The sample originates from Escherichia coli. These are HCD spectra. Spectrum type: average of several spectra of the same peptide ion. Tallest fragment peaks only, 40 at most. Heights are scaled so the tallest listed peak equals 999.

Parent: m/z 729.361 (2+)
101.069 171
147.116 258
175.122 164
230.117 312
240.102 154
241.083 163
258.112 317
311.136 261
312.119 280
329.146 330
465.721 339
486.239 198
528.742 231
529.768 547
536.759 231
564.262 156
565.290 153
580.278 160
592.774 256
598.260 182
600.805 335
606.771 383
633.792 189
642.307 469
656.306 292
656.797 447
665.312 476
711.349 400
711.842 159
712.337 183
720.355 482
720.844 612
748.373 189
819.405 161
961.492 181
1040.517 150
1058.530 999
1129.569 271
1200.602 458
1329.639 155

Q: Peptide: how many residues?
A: A total of 16 residues.

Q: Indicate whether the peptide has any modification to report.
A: Yes - a potassium ion in place of a proton on the C-terminus.

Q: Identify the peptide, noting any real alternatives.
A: QEAAPAAAPAPAAGVK with a potassium ion in place of a proton (+37.956 Da) (unlocalised)
Posterior probability: 99%

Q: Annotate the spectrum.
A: y12 at 1058.53; p-NH3++ at 720.84; y12++ at 529.77; p-H2O++ at 720.36; y15++ at 665.31; y14 at 1200.60; y15-NH3++ at 656.80; y14++ at 600.81; b3 at 329.15; b2 at 258.11; a2 at 230.12; y15-H2O++ at 656.31; b3-NH3 at 312.12; y13 at 1129.57; b3-H2O at 311.14; y8 at 748.37; y11 at 961.49; a1 at 101.07; b2-NH3 at 241.08; y9 at 819.41; y6 at 580.28; y15 at 1329.64; b2-H2O at 240.10; y13++ at 565.29

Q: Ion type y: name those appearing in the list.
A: y6, y8, y9, y11, y12, y13, y14 and y15.

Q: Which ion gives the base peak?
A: m/z 1058.530 is due to y12, that is, the last 12 residues (PAAAPAPAAGVK), charge 1+.

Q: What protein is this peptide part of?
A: Dihydrolipoyllysine-residue acetyltransferase component of pyruvate dehydrogenase complex (aceF, P06959), residues 192 to 207.

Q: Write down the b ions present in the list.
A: b2 and b3.